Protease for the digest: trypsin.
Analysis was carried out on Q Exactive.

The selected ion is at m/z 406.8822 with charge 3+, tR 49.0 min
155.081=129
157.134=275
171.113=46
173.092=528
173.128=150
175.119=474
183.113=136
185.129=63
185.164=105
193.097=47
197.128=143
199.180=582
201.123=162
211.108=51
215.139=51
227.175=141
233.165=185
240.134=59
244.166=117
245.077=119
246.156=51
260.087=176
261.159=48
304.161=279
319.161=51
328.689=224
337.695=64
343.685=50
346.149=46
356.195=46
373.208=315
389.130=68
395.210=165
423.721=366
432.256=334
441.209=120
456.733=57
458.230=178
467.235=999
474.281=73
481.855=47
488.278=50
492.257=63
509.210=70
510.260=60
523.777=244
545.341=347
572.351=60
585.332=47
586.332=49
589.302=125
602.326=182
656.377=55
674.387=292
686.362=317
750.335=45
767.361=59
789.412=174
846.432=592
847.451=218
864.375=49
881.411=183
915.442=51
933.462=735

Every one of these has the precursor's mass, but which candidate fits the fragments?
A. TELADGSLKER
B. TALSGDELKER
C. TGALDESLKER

TALSGDELKER, option B. Matched b and y ion counts: 4 for A, 15 for B and 5 for C.

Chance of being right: 99%
Marked peaks: 175.12 y_1 | 304.16 y_2 | 432.26 y_3 | 545.34 y_4 | 674.39 y_5 | 337.70 y_5++ | 789.41 y_6 | 395.21 y_6++ | 846.43 y_7 | 423.72 y_7++ | 933.46 y_8 | 467.24 y_8++ | 523.78 y_9++ | 173.09 b_2 | 373.21 b_4 | 656.38 y_5-H2O | 328.69 y_5-H2O++ | 458.23 y_8-H2O++ | 155.08 b_2-H2O | 157.13 int(AL-CO) | 173.13 int(LS-CO) | 183.11 int(LS-H2O) | 185.13 int(AL) | 201.12 int(LS) | 245.08 int(DE) | 260.09 int(SGD) | 389.13 int(SGDE)